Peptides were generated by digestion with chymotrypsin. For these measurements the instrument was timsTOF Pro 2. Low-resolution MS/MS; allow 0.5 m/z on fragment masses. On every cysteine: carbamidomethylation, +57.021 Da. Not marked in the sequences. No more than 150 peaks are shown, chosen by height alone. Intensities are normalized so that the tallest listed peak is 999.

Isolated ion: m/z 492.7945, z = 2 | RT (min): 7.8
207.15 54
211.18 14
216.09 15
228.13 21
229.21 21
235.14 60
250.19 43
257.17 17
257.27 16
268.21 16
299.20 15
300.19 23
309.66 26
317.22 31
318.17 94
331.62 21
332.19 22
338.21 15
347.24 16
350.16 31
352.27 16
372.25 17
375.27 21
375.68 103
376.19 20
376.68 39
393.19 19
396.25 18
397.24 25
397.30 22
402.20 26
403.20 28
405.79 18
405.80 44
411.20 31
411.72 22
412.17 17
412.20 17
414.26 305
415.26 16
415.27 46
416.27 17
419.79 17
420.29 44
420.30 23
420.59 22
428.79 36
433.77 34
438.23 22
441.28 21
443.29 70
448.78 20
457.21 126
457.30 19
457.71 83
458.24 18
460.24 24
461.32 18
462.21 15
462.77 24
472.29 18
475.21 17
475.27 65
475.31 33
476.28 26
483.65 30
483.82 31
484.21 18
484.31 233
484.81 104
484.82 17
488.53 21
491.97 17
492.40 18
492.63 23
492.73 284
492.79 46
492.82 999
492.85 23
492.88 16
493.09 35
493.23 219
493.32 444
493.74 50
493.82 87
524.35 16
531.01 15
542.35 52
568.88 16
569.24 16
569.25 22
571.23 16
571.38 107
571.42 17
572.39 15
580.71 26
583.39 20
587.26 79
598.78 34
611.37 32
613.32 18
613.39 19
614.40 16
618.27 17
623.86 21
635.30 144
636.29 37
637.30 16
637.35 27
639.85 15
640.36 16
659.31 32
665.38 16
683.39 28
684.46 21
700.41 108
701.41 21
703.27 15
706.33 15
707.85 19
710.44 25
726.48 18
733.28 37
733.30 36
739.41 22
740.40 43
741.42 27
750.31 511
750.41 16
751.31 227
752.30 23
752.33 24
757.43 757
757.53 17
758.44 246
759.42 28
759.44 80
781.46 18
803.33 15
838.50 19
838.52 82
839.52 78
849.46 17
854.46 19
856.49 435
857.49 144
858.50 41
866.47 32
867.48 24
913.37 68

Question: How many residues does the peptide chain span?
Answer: The peptide is 10 residues long.

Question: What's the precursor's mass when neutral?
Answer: 983.574 Da [(m/z − 1.00728) × 2].

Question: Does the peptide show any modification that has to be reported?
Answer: No, none.

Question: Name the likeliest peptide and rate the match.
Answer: KVGSAKPGLQ
Reliability: very high
Close rivals: none in contention

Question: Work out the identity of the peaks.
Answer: y_3 at 317.22, y_4 at 414.26, y_5 at 542.35, y_6 at 613.39, y_7 at 700.41, y_8 at 757.43, y_9 at 856.49, b_4 at 372.25, b_5 at 443.29, b_6 at 571.38, b_9 at 838.52, y_3-H2O at 299.20, y_8-H2O at 739.41, b_2-NH3 at 211.18, b_3-NH3 at 268.21, a_3 at 257.17, y_4 13C at 415.26, y_7 13C at 701.41, y_9 13C at 857.49

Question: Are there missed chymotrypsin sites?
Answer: After L9; 1 in total.

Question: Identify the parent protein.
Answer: Carbonic anhydrase 2 (CA2, P00918), residues 148 to 157.

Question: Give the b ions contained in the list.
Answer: b4, b5, b6 and b9.

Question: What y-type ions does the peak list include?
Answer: y3, y4, y5, y6, y7, y8 and y9.